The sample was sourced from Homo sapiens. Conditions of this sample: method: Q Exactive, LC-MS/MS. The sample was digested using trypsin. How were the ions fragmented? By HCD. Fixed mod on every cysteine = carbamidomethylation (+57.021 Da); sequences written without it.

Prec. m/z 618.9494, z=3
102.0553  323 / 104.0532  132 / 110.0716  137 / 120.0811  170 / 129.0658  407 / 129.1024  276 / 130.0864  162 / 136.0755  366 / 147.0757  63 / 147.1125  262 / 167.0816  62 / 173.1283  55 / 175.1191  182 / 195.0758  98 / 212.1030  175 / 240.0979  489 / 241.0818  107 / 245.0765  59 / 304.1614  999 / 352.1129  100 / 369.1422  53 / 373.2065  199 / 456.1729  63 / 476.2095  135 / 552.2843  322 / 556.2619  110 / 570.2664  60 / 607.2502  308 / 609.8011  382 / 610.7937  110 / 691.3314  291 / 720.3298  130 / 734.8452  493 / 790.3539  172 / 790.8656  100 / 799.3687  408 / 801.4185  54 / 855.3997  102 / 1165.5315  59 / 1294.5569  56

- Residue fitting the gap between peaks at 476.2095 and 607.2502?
  The peaks are 131.0407 apart, matching methionine (M) with residue mass 131.0405.

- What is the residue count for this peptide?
  It contains 15 residues.

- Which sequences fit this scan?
  EQESYDNRLLMGDER
Posterior probability: 99%

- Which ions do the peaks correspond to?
  a1 (102.0553); Imm-M (104.0532); Imm-Y (136.0755); y1 (175.1191); b2-H2O (240.0979); b2-NH3 (241.0818); int DE (245.0765); y2 (304.1614); b3-H2O (369.1422); b4-H2O (456.1729); y4 (476.2095); y9^2 (552.2843); y5 (607.2502); y10^2 (609.8011); y11^2 (691.3314); y6 (720.3298); y12^2 (734.8452); y13^2 (799.3687)

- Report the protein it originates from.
  Corepressor interacting with RBPJ 1 (CIR1, Q86X95), residues 49 to 63.

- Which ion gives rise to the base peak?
  It is y2 at m/z 304.1614: the last 2 residues (ER), charge 1+.

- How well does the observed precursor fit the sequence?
  Against the calculated m/z of 618.9477, the error is +2.7 ppm.